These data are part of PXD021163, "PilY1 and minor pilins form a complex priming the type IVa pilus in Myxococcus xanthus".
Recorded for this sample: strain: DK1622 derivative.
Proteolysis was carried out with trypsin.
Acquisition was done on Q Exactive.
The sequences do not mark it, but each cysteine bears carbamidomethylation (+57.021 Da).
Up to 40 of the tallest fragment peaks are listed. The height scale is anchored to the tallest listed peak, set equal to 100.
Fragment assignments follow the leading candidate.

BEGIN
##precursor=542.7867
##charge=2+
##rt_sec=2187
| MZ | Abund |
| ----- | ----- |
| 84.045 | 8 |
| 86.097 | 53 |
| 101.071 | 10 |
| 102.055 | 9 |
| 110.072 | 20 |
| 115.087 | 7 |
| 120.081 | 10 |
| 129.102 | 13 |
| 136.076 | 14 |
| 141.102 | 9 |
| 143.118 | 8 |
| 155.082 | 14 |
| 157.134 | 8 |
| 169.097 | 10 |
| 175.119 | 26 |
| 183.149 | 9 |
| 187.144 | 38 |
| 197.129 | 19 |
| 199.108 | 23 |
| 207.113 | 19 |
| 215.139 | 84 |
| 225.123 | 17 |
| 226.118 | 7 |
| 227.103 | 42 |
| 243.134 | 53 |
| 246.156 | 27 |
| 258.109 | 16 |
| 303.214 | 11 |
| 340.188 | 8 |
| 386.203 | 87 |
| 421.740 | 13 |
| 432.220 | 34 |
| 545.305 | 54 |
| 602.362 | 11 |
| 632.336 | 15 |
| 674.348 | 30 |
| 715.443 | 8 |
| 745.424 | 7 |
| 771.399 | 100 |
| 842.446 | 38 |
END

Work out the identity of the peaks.
175.12 y1; 246.16 y2; 432.22 y4; 545.31 y5; 674.35 y6; 771.40 y7; 386.20 y7++; 243.13 b2; 225.12 b2-H2O; 102.06 a1; 215.14 a2; 141.10 int(AP-CO); 169.10 int(AP); 199.11 int(PE-CO); 227.10 int(PE); 258.11 int(GEA); 340.19 int(PEL); 84.05 imm E-H2O; 86.10 imm L/I

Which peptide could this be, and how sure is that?
ELAPELGEAR (99%)